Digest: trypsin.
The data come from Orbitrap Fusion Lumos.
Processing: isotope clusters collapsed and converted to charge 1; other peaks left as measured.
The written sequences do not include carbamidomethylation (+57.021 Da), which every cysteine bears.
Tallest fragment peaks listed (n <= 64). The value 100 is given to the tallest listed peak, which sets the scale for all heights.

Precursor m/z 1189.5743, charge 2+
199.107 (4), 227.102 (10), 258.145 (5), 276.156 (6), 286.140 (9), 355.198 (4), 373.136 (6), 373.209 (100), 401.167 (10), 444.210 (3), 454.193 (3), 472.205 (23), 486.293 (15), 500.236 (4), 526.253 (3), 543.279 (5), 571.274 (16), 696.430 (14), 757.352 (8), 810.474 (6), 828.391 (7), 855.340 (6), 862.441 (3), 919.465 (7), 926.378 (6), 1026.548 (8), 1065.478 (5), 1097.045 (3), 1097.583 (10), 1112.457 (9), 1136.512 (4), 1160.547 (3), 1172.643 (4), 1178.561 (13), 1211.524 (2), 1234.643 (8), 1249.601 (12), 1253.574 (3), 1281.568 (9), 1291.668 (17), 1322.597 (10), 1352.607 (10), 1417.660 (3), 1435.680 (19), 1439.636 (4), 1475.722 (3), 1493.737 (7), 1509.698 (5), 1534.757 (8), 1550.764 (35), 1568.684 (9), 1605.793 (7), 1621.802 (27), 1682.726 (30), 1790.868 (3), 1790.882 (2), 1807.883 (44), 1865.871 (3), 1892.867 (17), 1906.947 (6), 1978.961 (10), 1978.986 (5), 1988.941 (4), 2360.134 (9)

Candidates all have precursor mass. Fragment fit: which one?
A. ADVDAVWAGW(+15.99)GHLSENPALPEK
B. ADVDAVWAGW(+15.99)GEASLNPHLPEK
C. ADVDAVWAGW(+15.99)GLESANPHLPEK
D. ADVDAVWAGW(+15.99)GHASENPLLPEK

Option D: ADVDAVWAGW(+15.99)GHASENPLLPEK.

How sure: good, 90%
Peaks accounted for:
internal PE-CO 199.107
internal PE 227.102
a3 258.145
y2 276.156
b3 286.140
y3-H2O 355.198
y3 373.209
b4 401.167
a5 444.210
b5-H2O 454.193
b5 472.205
y4 486.293
a6 543.279
b6 571.274
y6 696.430
b7 757.352
y7 810.474
b8 828.391
y9 1026.548
y10 1097.583
y11 1234.643
a12 1253.574
b12 1281.568
y12 1291.668
b13 1352.607
b14 1439.636
y13-H2O 1475.722
y13 1493.737
y14 1550.764
b15 1568.684
y15 1621.802
b16 1682.726
y16-NH3 1790.868
y16 1807.883
b18 1892.867
y17 1906.947